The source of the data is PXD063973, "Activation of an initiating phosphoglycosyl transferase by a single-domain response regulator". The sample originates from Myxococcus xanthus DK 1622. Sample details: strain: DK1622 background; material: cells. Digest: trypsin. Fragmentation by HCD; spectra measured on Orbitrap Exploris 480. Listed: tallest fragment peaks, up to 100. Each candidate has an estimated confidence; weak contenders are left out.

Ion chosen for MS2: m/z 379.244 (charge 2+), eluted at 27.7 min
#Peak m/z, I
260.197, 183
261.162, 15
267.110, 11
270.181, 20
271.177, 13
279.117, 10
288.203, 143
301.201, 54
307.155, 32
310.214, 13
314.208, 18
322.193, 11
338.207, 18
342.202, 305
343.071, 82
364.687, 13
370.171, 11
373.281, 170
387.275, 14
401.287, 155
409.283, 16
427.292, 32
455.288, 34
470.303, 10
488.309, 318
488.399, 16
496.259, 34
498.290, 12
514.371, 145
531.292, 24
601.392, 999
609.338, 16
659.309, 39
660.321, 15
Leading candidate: GVIDLLK (90%)
Chemical formula: C35H64N8O10
Theoretical neutral mass: 756.4745 Da
Share of listed intensity explained: 70%
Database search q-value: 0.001
Residues the ladder does not order: G1-V2, L6-K7
Peaks accounted for:
260.197 y2
373.281 y3
488.309 y4
601.392 y5
301.201 y5++
270.181 b3
498.290 b5
342.202 internal IDL
455.288 internal IDLL